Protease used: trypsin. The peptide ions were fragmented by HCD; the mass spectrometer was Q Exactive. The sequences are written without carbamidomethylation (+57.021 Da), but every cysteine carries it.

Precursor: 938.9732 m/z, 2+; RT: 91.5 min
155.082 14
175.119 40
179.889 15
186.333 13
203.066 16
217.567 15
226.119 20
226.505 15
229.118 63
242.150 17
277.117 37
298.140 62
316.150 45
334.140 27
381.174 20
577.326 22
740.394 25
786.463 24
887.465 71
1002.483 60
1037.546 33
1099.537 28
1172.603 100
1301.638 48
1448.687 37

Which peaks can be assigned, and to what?
y10 = 1172.603; y7 = 887.465; b2 = 229.118; b3-H2O = 298.140; y8 = 1002.483; y11 = 1301.638; b3 = 316.150; y1 = 175.119; y12 = 1448.687; int FE = 277.117; int FEG = 334.140; y6 = 740.394; y5 = 577.326; int DS = 203.066

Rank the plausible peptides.
* IDSLFEGIDFYTSITR - confident, 99%

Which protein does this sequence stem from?
Heat shock 70 kDa protein (MMYC01_202034, A0A175WDC7), residues 272 to 287.

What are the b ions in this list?
b2 and b3.

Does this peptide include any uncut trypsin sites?
It has none.